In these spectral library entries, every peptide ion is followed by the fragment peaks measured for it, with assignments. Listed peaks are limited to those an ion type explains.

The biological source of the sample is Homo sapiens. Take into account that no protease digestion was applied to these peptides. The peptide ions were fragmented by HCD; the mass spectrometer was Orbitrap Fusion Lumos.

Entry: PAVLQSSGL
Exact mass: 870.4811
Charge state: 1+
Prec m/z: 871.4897
141.102; 11 a2
169.097; 54 b2
189.123; 6 y2
213.160; 9 int(VL)
216.098; 7 int(QS)
240.171; 7 a3
242.150; 27 int(LQ)
268.166; 100 b3
276.156; 5 y3
329.182; 10 int(LQS)
341.219; 8 int(VLQ)
353.255; 25 a4
363.187; 9 y4
381.250; 42 b4
473.235; 14 y5-18
491.246; 14 y5
491.298; 5 b5-18
492.281; 4 b5-17
509.308; 27 b5
578.330; 6 b6-18
587.303; 4 y6-17
596.341; 11 b6
604.331; 10 y6
683.376; 5 b7
853.481; 5 parent-18
Est. probability: 0.99

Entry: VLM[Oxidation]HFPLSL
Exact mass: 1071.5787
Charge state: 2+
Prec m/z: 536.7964
120.081; 17 F immonium
132.102; 47 y1
183.149; 7 int(PL-28)
185.165; 18 a2
201.123; 15 y2-18
211.144; 7 int(PL)
213.160; 10 b2
219.134; 87 y2
322.665; 9 b5^2
371.191; 19 b6^2
429.271; 8 y4
432.170; 20 int(M[Oxidation]HF)
469.258; 9 a4
471.248; 7 b8^2
497.254; 15 b4
545.254; 18 int(LM[Oxidation]HF)
580.324; 11 b5-64
616.327; 24 a5
644.322; 100 b5
741.373; 11 b6
790.461; 16 b7-64
826.463; 10 a7
842.420; 8 y7-18
854.459; 42 b7
860.428; 7 y7
923.480; 15 b8-18
941.491; 12 b8
Est. probability: 0.99

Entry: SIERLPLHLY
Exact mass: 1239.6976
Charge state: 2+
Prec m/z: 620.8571
110.071; 36 H immonium
136.076; 15 Y immonium
173.129; 8 a2
182.081; 9 y1
201.124; 8 b2
215.139; 6 int(IE-28)
243.134; 6 int(IE)
251.150; 6 int(LH)
295.165; 10 y2
432.224; 9 y3
473.777; 81 b8^2
530.319; 25 b9^2
599.351; 7 b5
781.495; 12 a7
809.488; 100 b7
946.550; 27 b8
Est. probability: 0.99